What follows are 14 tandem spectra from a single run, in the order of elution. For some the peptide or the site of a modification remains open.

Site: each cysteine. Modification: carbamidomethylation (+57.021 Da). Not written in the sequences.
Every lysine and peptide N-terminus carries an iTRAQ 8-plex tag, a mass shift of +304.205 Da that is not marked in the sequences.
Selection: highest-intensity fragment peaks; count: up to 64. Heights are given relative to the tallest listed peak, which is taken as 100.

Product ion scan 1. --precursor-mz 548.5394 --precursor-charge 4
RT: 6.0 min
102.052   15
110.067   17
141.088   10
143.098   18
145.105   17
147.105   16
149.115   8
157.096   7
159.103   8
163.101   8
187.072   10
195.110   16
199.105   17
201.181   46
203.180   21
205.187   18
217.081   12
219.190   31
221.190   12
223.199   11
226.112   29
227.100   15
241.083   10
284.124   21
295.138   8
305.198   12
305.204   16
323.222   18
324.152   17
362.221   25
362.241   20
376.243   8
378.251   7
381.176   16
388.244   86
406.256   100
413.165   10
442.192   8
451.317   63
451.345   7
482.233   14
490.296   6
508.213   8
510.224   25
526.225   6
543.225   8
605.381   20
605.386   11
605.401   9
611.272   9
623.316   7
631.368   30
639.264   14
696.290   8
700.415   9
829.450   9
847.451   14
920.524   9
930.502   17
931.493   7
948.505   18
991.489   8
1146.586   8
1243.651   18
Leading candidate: TPQSETPPEGEEGPK (prob. 99%)
Mass error: +0.9 ppm
Protein: Lipocalin/cytosolic fatty-acid binding domain-containing protein (Ahy_B01g055214, A0A445AVM3)
Residues: 180-194
Stretches of unproven order: P2-Q3, S4-E5, P8-E12, G13-P14
Identified fragments: y1 = 451.317, y3 = 605.386, y8 = 1146.586, y9 = 1243.651, b1 = 406.256, b3 = 631.368, b5 = 847.451, b6 = 948.505, b5-H2O = 829.450, int(PEG) = 284.124, int(PPE) = 324.152, int(PPEG) = 381.176, int(PEGE) = 413.165, int(PQSE) = 442.192, int(PPEGEE) = 639.264

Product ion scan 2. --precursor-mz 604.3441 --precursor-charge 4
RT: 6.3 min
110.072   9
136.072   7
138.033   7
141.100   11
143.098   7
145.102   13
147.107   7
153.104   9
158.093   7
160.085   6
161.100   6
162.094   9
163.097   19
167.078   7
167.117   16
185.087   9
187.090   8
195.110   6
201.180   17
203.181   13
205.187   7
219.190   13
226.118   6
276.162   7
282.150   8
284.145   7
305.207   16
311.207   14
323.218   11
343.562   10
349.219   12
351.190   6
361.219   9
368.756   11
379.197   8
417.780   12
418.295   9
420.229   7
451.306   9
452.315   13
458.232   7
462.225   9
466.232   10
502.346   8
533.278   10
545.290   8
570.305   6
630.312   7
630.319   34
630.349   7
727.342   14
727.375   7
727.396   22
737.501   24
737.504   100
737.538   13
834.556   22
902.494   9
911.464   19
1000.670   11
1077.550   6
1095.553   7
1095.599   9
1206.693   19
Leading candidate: KPPPPPPPSPSPPAGETR (prob. 99%)
Mass error: -4.4 ppm
Protein: RRM domain-containing protein (Ahy_Scaffold1g107434, A0A444WVN4)
Residues: 34-51
Stretches of unproven order: P8-S9, P10-S11, G15-E16, T17-R18
Identified fragments: y2 = 276.162, y4 = 462.225, y5 = 533.278, y6 = 630.319, y7 = 727.375, y9 = 911.464, y11 = 1095.553, b1 = 737.504, b2 = 834.556, b2^2+ = 417.780, y1-NH3 = 158.093, y11-H2O = 1077.550, int(PAG) = 226.118, int(PPPS) = 379.197

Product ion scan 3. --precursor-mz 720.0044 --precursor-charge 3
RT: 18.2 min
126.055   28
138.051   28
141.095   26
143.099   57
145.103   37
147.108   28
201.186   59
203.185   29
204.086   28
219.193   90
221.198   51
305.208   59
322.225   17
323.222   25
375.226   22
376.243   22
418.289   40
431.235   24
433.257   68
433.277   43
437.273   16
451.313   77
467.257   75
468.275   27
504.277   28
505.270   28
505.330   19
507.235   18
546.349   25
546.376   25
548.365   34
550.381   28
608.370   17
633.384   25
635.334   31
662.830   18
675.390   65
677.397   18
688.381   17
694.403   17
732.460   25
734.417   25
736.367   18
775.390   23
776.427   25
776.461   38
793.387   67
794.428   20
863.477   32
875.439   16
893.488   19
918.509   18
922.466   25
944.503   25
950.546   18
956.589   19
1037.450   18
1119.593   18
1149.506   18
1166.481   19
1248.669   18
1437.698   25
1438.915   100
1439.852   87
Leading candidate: QLETSEEDEGTMESLR (prob. 99%)
Mass error: -6.3 ppm
Stretches of unproven order: D8-E9, T11-M12, E13-R16
Identified fragments: y4 = 504.277, y6 = 736.367, y7 = 793.387, y9 = 1037.450, y10 = 1166.481, b1 = 433.277, b2 = 546.349, b3 = 675.390, b4 = 776.461, b5 = 863.477, y7-H2O = 775.390

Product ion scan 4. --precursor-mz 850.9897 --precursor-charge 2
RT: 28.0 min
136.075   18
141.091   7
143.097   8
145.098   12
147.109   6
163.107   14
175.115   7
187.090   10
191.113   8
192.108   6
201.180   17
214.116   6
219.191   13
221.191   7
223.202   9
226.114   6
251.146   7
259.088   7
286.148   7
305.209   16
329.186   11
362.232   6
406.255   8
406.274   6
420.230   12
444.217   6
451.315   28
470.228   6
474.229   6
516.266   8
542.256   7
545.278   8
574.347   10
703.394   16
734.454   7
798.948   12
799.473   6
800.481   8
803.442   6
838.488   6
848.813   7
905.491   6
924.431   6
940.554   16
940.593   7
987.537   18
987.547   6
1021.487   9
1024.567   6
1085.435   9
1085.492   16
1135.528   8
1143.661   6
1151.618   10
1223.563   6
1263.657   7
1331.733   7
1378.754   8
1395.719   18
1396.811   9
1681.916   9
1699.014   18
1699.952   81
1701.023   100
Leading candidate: DVEGSLFVVK (prob. 70%); TITSVGCKAR (prob. 5%)
Different peptides fit this precursor.
Identified fragments under the best match: y1 = 451.315, b6 = 905.491, b8 = 1151.618

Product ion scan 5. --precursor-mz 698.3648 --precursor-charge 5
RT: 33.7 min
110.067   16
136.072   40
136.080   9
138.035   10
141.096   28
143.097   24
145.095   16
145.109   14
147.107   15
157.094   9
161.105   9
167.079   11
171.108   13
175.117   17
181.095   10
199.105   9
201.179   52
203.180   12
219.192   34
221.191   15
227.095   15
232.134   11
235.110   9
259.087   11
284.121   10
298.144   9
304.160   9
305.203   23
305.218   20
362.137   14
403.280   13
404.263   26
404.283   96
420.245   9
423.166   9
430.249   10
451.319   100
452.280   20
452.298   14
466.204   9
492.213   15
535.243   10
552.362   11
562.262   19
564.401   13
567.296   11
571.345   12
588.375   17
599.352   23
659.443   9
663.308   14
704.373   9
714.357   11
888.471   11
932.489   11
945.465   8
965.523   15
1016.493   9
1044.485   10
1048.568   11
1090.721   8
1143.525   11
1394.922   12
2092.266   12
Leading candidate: VPSVYDTMPTGPEAPQEHVILDENIK (prob. 60%)
Identified fragments: y1 = 451.319, y2 = 564.401, b1 = 404.283, b3 = 588.375, b6 = 965.523, b7-H2O = 1048.568, int(PQEHVI) = 704.373

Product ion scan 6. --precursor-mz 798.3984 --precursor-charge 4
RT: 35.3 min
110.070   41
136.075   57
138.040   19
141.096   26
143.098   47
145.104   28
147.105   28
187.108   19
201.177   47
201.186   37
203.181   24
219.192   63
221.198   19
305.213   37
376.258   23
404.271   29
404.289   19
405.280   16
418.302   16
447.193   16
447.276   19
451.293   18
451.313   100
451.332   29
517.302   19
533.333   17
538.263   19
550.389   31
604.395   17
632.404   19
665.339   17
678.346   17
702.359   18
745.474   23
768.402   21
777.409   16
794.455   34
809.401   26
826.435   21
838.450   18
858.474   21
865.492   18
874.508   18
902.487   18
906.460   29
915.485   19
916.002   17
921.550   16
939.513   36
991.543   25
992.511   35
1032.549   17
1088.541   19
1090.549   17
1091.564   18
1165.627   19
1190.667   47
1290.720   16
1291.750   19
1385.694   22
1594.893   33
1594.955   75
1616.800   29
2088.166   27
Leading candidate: AFDSTLPEHTVNVNYEGFAEDVK (prob. 90%)
Mass error: -13.6 ppm
Protein: Pyruvate kinase (Ahy_A02g005459, A0A445E6P7)
Residues: 182-204
Stretches of unproven order: A1-T5, P7-E8, H9-T10, V11-N12, V13-N14, Y15-F18, E20-D21
Identified fragments: y1 = 451.313, y2 = 550.389, y4 = 794.455, y5 = 865.492, b5 = 826.435, b6 = 939.513, b8 = 1165.627, b10^2+ = 702.359, b12 = 1616.800, b14^2+ = 915.485, b10-H2O = 1385.694, b14-H2O^2+ = 906.460, immonium H = 110.070, immonium Y = 136.075, whole tag = 305.213

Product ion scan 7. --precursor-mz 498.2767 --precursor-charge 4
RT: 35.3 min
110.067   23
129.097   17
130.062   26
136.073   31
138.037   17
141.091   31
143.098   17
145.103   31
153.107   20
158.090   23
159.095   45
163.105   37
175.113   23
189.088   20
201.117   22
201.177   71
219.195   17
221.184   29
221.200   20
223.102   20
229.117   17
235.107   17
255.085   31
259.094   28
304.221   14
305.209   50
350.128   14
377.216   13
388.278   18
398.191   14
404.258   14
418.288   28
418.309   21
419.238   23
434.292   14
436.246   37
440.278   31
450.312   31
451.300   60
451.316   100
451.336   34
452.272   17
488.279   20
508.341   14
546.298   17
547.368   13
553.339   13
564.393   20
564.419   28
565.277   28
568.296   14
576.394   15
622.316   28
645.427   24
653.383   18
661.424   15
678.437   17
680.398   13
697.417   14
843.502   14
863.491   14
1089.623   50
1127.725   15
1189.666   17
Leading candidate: MEGVESFDINLK (prob. 90%)
Mass error: +3.7 ppm
Stretches of unproven order: E2-G3, V4-I9
Identified fragments: y1 = 451.316, y2 = 564.393, y3 = 678.437, b1 = 436.246, b3 = 622.316, y1-NH3 = 434.292, y2-NH3 = 547.368, y3-NH3 = 661.424, whole tag = 305.209

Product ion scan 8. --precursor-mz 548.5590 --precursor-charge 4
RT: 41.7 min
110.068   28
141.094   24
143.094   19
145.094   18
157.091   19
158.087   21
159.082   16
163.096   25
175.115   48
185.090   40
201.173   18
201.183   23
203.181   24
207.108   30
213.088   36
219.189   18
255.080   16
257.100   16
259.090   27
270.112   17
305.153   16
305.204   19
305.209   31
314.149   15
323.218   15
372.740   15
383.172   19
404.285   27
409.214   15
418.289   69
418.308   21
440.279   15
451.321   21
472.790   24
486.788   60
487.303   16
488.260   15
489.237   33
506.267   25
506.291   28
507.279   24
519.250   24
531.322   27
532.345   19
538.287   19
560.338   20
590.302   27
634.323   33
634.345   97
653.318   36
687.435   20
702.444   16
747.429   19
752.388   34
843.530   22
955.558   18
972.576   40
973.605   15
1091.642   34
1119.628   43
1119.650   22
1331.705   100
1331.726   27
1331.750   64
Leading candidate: SRPVVEFPDLLGAPSFR (prob. 99%)
Mass error: -1.6 ppm
Protein: Glycosyltransferase (Ahy_B03g068286, A0A445A982)
Residues: 166-182
Stretches of unproven order: S1-V4, G12-A13, S15-R17
Identified fragments: y3 = 409.214, y4 = 506.267, y6 = 634.323, y7 = 747.429, y9^2+ = 488.260, b4^2+ = 372.740, b5 = 843.530, b6 = 972.576, b6^2+ = 486.788, b7 = 1119.650, b7^2+ = 560.338, b9 = 1331.726, y4-NH3 = 489.237, b2-NH3 = 531.322, b6-NH3 = 955.558, a7 = 1091.642, whole tag = 305.209

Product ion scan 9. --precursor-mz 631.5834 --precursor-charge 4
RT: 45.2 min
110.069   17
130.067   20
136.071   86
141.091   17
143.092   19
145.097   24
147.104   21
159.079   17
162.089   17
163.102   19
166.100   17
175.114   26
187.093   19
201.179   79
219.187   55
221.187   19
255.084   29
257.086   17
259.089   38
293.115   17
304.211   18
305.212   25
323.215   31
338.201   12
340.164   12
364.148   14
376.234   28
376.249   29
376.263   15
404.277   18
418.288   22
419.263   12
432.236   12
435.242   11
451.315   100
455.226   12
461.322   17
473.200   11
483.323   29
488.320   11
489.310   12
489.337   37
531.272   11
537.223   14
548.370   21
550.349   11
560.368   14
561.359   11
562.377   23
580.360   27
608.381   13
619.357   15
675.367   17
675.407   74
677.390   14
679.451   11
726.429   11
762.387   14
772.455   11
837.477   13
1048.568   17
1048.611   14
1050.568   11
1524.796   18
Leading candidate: ALADPFEYEAYIEQQK (prob. 90%)
Mass error: -4.3 ppm
Stretches of unproven order: F6-E7, Y8-Q15
Identified fragments: y1 = 451.315, b1 = 376.249, b2 = 489.337, b3 = 560.368, b4 = 675.407, b5 = 772.455, b7 = 1048.568, whole tag = 305.212

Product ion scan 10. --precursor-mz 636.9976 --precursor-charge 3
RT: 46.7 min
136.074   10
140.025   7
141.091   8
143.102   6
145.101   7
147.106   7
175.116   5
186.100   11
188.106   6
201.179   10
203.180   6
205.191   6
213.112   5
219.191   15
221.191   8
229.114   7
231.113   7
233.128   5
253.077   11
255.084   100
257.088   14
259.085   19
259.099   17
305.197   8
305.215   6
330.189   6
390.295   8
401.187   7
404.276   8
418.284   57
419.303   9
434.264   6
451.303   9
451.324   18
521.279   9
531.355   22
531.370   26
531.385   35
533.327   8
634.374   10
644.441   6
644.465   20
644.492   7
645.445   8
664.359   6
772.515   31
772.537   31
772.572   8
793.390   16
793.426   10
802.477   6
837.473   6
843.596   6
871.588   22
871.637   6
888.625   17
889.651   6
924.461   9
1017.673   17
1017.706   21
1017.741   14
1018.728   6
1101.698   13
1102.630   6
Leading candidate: EVMEMLEEYK (prob. 90%)
Mass error: -6.5 ppm
Protein: Signal recognition particle 54 kDa protein (Ahy_B05g074560, A0A444YZJ2)
Residues: 414-423
Stretches of unproven order: L6-Y9
Identified fragments: y1 = 451.324, b1 = 434.264, b2 = 533.327, b3 = 664.359, b4 = 793.426, b5 = 924.461, immonium Y = 136.074, whole tag = 305.215

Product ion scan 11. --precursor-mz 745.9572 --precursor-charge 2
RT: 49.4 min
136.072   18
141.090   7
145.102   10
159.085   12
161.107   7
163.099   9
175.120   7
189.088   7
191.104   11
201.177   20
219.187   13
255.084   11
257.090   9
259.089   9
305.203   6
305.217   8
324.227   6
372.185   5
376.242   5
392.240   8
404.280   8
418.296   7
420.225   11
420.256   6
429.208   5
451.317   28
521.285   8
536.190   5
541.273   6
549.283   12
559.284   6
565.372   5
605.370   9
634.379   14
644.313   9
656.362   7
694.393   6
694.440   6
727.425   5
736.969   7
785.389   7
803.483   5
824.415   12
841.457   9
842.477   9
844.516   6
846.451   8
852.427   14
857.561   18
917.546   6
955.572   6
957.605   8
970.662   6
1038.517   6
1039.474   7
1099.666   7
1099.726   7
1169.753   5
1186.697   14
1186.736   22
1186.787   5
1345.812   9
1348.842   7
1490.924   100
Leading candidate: SEIPIIIVFR (prob. 90%)
Mass error: -11.8 ppm
Protein: DNA-directed RNA polymerase subunit beta (Ahy_A10g051073, A0A445BBG2)
Residues: 272-281
Stretches of unproven order: P4-I5, I7-V8
Identified fragments: y1 = 175.120, y7 = 857.561, y8 = 970.662, y9 = 1099.666, b1 = 392.240, b2 = 521.285, b3 = 634.379, b5 = 844.516, b6 = 957.605, b8 = 1169.753, p-H2O^2+ = 736.969, p = 1490.924, whole tag = 305.217

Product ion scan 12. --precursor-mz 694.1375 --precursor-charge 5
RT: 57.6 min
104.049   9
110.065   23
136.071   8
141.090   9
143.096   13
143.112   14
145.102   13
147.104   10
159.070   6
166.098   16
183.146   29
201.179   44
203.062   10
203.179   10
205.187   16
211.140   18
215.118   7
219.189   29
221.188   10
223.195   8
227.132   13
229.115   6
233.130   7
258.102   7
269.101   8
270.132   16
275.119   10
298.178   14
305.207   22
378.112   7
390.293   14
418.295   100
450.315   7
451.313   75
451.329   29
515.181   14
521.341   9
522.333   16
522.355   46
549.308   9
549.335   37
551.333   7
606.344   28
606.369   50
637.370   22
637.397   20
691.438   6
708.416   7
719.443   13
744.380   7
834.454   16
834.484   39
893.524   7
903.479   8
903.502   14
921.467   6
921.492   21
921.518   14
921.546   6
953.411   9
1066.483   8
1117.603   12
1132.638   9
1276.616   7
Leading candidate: LMGLDSPLLSTIHHMMDMSDDNADAK (prob. 90%)
Mass error: -10.1 ppm
Stretches of unproven order: P7-N22
Identified fragments: y1 = 451.313, y2 = 522.355, y3 = 637.370, y4 = 708.416, b1 = 418.295, b2 = 549.335, b3 = 606.369, b4 = 719.443, b5 = 834.484, b6 = 921.492, b6-H2O = 903.502, a2 = 521.341, int(MMD) = 378.112

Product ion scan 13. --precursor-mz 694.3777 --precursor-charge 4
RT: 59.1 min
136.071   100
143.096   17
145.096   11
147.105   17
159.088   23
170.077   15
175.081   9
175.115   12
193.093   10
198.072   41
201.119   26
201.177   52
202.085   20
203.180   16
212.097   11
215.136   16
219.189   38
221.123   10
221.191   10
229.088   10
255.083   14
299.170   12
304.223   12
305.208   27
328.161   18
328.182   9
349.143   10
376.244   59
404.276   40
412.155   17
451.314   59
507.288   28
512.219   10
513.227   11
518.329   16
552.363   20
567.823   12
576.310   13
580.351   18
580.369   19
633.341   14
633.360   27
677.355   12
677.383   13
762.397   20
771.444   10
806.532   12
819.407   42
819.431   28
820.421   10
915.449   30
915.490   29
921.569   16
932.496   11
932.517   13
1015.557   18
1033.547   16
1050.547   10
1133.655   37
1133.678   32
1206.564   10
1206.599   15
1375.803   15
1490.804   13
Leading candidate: VNDEGITFYNNVINALLEK (prob. 99%)
Mass error: -10.6 ppm
Stretches of unproven order: F8-A15
Identified fragments: y1 = 451.314, y2 = 580.369, y4 = 806.532, b1 = 404.276, b2 = 518.329, b3 = 633.360, b4 = 762.397, b5 = 819.407, b6 = 932.496, b7 = 1033.547, b6-NH3 = 915.490, int(INA) = 299.170, int(NNV) = 328.161

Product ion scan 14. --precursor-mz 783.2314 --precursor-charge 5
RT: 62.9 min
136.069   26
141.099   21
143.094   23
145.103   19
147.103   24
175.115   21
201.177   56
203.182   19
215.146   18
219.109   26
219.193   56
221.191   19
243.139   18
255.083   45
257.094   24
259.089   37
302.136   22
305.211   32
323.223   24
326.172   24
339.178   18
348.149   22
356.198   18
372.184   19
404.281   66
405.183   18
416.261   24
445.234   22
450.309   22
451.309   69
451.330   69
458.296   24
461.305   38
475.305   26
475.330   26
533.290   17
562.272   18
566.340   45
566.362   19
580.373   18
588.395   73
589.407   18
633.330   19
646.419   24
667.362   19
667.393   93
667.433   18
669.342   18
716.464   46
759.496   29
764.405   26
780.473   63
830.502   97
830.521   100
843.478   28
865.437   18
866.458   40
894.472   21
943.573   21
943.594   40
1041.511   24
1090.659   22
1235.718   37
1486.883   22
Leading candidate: VALQNIFAETLVESKDEFIQTFITDK (prob. 90%)
Mass error: -12.6 ppm
Protein: histone acetyltransferase (Ahy_A03g011405, A0A445DQM7)
Residues: 110-135
Stretches of unproven order: A2-L3, A8-F22, D25-K26
Identified fragments: y2 = 566.340, y3 = 667.393, y4 = 780.473, b1 = 404.281, b3 = 588.395, b4 = 716.464, b5 = 830.502, b6 = 943.594, b7 = 1090.659, b11-H2O = 1486.883, int(AET) = 302.136, int(ESKD) = 764.405, whole tag = 305.211

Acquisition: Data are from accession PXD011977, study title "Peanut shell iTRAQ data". Organism of origin: Arachis hypogaea. The sample: run type: fraction series; material: shell; extract: high-pH reversed-phase peptide fraction; itraq channels: mixed treatment conditions. Cleaved with trypsin. Instrument for these spectra: TripleTOF 5600.